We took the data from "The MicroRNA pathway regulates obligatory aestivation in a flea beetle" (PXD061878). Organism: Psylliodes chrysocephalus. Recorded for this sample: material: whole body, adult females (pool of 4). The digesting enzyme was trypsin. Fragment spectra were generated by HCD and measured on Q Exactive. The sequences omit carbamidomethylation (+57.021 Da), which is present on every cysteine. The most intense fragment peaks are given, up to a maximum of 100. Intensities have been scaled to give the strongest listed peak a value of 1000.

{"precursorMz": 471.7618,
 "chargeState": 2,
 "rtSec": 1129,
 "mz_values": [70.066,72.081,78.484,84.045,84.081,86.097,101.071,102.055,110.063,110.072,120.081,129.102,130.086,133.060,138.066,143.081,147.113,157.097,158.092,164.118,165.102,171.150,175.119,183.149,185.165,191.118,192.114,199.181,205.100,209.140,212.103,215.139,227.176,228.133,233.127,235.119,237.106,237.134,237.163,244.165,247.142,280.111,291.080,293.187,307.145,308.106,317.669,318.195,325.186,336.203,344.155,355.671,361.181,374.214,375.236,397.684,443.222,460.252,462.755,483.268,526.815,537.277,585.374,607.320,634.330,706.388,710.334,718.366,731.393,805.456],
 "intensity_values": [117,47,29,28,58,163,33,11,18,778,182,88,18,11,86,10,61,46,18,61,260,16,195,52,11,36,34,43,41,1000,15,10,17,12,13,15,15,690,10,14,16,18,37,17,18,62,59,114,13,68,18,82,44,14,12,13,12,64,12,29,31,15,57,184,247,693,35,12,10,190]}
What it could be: {"HVVFVGER": "confident"}
Modified residues: none | Theoretical neutral mass: 941.5083 Da | Mass error: +0.8 ppm | Explained intensity: 69% | Bond coverage: 6 of 7 | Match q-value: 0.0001 | Protein: 40S ribosomal protein S7 (PSYICH_LOCUS10827, A0A9P0D264) | Residues: 87-94 | Neutral mass: 941.509 Da | Order taken from the database: G6-E7
Assignments: 175.119 y_1; 361.181 y_3; 460.252 y_4; 607.320 y_5; 706.388 y_6; 805.456 y_7; 237.134 b_2; 336.203 b_3; 483.268 b_4; 158.092 y_1-NH3; 344.155 y_3-NH3; 443.222 y_4-NH3; 318.195 b_3-H2O; 209.140 a_2; 462.755 prec-H2O(2+); 129.102 internal-VG-CO; 157.097 internal-VG; 247.142 internal-VF; 72.081 immonium V; 84.045 immonium E-H2O; 102.055 immonium E; 110.072 immonium H; 120.081 immonium F